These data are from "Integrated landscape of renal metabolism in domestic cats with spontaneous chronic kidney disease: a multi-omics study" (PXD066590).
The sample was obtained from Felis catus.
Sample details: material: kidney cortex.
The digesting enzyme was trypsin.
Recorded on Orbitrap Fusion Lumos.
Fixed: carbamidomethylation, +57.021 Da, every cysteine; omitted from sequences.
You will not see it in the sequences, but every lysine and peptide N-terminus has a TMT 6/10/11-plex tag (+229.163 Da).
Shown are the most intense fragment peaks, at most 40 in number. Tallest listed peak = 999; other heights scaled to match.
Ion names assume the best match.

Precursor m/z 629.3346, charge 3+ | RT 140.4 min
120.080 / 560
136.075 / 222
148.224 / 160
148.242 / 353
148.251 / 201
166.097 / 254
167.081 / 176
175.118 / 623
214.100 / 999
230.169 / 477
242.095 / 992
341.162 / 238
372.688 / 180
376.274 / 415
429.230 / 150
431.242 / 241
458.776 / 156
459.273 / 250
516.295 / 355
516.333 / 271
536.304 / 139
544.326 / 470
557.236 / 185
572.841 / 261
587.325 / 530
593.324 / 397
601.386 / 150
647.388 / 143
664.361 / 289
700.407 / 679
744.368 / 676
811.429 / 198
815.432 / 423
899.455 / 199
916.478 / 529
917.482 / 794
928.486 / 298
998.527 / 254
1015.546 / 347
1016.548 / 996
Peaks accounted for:
  376.274 y_1 +K
  536.304 y_2 +C
  593.324 y_3 +G
  664.361 y_4 +A
  811.429 y_5 +F
  744.368 b_5
  928.486 b_7 +IA
  459.273 a_3
  120.080 imm F
  230.169 tag ion
Possible peptides:
1) DAAQ(+0.98)QIAFFAGCK (tentative)
2) DAAQQ(+0.98)IAFFAGCK (tentative)
Observed mass: 1884.982 Da